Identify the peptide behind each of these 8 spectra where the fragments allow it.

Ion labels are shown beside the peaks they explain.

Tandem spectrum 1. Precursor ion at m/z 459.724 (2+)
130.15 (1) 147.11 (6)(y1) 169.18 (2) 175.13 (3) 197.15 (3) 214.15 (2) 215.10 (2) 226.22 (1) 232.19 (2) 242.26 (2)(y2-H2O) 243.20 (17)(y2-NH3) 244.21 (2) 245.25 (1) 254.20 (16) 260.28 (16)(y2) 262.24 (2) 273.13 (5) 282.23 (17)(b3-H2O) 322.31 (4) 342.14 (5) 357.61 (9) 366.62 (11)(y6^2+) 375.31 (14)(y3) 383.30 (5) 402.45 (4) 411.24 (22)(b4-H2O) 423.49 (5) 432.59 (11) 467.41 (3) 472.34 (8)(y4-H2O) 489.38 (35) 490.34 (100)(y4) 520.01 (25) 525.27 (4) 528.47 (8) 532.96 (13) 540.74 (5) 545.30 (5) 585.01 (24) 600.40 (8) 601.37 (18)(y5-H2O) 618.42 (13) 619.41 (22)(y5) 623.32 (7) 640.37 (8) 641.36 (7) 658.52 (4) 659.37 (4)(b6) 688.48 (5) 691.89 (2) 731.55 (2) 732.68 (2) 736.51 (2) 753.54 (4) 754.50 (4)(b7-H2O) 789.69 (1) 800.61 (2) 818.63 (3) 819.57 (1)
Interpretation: EGLEN[Deamidated]DLK
How sure: highly likely, 95%
Runners-up: nothing close
Intensity explained: 48%
Bond coverage: 6 of 7
From protein: Programmed cell death 6-interacting protein (PDCD6IP, Q8WUM4)
Precursor neutral mass: 917.433 Da
Order taken from the database: E1-G2

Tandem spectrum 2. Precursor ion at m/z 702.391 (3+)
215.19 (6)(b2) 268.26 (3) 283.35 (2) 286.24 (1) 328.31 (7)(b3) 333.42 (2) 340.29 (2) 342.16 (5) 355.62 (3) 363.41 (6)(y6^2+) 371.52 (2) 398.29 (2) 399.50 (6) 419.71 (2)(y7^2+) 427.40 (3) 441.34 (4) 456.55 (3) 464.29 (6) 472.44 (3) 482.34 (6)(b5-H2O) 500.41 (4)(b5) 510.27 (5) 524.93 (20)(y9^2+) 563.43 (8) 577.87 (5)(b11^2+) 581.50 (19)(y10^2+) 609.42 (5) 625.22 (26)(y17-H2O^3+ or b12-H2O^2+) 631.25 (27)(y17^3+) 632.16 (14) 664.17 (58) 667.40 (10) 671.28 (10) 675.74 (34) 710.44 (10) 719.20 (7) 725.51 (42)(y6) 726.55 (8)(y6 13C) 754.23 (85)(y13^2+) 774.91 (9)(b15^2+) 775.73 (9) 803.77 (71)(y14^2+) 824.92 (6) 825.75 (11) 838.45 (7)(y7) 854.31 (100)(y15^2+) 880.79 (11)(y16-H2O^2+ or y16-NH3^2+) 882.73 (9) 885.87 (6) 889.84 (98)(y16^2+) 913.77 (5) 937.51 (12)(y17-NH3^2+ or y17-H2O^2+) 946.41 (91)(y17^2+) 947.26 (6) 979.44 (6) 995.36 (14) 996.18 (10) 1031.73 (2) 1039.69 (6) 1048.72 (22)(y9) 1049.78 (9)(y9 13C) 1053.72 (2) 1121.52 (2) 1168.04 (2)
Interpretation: TLLATVDETIPLLPASTH[Carbamidomethyl]R
How sure: more likely than not, 65%
Runners-up: nothing close
Precursor neutral mass: 2104.151 Da

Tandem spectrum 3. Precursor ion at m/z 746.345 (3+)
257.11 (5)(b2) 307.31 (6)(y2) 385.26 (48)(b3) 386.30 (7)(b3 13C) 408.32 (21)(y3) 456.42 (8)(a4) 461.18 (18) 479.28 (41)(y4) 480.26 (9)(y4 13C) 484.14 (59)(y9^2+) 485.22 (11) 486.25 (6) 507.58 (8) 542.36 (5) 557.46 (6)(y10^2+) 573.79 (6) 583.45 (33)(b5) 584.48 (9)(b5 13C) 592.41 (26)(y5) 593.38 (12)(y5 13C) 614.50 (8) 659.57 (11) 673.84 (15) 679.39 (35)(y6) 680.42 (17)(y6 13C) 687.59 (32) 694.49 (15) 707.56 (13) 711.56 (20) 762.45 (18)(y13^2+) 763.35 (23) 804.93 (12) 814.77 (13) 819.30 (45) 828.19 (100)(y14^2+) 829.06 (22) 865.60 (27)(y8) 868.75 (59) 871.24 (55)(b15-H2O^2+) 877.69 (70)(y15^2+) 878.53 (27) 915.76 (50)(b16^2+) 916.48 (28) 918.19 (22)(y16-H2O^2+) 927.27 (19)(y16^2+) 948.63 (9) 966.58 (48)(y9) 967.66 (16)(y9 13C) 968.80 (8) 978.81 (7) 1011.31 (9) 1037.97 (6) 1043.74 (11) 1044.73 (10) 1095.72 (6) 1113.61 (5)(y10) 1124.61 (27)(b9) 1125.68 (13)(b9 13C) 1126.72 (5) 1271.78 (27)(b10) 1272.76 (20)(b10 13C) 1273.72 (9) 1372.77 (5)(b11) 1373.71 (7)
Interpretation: C[Pyro-carbamidomethyl]LQVVMC[Carbamidomethyl]HLFTGESLATC[Carbamidomethyl]K
How sure: more likely than not, 70%
Runners-up: nothing close
Precursor neutral mass: 2236.013 Da

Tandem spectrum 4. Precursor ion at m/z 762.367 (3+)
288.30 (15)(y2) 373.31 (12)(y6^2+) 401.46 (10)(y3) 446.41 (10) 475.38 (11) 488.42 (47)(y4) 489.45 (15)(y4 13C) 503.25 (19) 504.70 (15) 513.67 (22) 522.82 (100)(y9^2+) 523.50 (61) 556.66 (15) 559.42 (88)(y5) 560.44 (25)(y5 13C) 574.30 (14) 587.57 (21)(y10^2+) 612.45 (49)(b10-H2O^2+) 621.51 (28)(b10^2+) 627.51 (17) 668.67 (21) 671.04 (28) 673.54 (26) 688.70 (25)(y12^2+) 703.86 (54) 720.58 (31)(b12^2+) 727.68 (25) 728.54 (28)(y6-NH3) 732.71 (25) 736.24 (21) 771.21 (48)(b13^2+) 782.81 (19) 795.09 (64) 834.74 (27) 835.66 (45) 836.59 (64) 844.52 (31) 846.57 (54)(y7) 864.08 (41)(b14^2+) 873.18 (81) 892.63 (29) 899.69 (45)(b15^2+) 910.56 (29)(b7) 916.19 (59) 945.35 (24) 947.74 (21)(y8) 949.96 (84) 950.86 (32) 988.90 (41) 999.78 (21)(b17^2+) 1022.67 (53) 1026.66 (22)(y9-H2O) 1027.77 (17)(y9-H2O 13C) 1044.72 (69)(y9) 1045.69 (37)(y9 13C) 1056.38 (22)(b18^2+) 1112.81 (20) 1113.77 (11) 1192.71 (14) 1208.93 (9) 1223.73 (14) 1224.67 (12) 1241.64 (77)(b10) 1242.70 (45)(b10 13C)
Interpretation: VFHYFESN[Deamidated]SEPTTWASIIR
How sure: highly likely, 90%
Runners-up: nothing close
Intensity explained: 48%
Bond coverage: 11 of 18
From protein: Focal adhesion kinase 1 (PTK2, Q05397)
Precursor neutral mass: 2284.079 Da
Order taken from the database: V1-S7, N8-S9

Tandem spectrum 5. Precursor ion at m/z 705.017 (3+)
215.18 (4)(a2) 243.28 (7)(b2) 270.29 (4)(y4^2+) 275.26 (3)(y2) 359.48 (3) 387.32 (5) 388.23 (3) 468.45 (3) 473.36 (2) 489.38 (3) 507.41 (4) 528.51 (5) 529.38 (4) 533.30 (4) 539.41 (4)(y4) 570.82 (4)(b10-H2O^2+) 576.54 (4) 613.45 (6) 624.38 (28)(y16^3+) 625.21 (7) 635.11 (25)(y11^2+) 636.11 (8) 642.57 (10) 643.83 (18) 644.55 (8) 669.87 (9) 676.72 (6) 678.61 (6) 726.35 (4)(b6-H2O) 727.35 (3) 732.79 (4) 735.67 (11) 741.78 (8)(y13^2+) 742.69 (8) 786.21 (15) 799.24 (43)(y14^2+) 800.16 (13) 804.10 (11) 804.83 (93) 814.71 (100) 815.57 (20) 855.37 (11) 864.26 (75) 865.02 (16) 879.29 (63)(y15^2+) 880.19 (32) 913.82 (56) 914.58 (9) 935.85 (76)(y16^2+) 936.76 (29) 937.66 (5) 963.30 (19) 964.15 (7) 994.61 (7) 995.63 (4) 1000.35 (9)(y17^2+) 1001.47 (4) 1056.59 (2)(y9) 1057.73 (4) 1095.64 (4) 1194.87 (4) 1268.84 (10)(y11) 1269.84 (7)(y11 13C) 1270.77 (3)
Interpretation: LEIC[Carbamidomethyl]N[Deamidated]LTPDTLTSDTYKK
How sure: more likely than not, 75%
Runners-up: nothing close
Precursor neutral mass: 2112.029 Da

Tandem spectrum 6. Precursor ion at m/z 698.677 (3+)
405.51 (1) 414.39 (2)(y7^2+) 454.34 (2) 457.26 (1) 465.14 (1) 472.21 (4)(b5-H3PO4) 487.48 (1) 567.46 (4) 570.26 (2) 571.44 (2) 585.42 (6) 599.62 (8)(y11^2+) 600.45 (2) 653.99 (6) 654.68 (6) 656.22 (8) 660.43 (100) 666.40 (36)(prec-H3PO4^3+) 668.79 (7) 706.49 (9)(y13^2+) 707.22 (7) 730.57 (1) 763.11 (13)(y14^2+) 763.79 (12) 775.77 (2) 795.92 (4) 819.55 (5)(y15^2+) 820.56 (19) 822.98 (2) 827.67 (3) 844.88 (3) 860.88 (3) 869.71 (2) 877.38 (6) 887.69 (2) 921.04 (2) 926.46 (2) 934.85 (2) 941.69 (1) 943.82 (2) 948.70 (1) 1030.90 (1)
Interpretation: S[Phospho]SSDLITLPATTPPC[Carbamidomethyl]PTKK
How sure: about even, 40%
Runners-up: SS[Phospho]SDLITLPATTPPC[Carbamidomethyl]PTKK (less likely, 35%); SSS[Phospho]DLITLPATTPPC[Carbamidomethyl]PTKK (less likely, 20%)
From protein: SH3 and PX domain-containing protein 2A (SH3PXD2A, Q5TCZ1)
Precursor neutral mass: 2093.009 Da

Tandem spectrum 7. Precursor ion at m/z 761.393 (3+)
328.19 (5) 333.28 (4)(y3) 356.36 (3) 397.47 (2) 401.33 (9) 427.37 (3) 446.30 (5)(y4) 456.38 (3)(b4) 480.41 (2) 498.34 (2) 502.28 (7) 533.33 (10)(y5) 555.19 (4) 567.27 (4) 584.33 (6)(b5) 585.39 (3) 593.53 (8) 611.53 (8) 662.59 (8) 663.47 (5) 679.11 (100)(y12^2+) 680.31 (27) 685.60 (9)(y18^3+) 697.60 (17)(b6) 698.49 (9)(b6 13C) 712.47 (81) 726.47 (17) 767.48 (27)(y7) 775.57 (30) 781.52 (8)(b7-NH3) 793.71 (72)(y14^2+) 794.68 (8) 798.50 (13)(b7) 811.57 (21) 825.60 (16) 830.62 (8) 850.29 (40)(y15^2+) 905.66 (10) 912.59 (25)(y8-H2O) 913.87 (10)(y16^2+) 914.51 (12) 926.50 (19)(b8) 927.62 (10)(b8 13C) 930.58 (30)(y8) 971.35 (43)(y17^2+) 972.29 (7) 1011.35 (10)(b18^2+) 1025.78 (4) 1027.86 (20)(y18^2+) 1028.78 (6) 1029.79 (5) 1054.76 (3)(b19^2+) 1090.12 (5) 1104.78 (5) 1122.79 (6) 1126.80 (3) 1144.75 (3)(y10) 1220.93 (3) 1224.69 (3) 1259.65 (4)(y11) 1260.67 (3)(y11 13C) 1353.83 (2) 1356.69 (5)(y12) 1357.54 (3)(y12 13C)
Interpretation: DILNQITKPN[Deamidated]DVYSFSLASR
How sure: highly likely, 95%
Runners-up: nothing close
Intensity explained: 59%
Bond coverage: 16 of 19
From protein: Ovalbumin (SERPINB14, P01012)
Precursor neutral mass: 2281.157 Da
Order taken from the database: D1-I2, D11-V12, S14-F15

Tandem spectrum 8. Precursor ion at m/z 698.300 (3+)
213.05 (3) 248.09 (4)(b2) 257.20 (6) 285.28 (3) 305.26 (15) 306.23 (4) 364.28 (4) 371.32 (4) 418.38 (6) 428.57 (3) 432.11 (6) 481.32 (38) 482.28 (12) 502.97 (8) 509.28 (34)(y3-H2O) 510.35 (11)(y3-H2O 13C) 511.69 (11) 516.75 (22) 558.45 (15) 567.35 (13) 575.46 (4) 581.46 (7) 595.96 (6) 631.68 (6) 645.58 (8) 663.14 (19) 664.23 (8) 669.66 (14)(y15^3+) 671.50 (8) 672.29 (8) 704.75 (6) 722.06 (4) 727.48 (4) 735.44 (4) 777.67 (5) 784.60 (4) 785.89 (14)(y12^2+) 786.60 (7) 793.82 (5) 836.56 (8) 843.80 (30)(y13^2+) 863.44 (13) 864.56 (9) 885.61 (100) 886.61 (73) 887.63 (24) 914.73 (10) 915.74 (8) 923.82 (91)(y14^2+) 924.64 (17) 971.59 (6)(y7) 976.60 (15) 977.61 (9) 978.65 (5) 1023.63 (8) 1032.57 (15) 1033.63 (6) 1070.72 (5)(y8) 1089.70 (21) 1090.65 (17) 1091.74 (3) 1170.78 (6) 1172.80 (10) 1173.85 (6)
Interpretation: SC[Carbamidomethyl]C[Carbamidomethyl]DYSLHVDISEWH[Carbamidomethyl]K
How sure: about even, 40%
Runners-up: SC[Carbamidomethyl]C[Carbamidomethyl]DYSLHVDISE[Carbamidomethyl]WHK (less likely, 15%); SC[Carbamidomethyl]C[Carbamidomethyl]DYSLHVD[Carbamidomethyl]ISEWHK (less likely, 5%)
Precursor neutral mass: 2091.878 Da

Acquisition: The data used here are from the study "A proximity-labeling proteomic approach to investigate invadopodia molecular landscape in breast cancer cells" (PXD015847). The sample is from Homo sapiens. Digestion protease: trypsin. Data were collected on LTQ Orbitrap Velos. Fragment masses are of low resolution, good to about 0.5 m/z.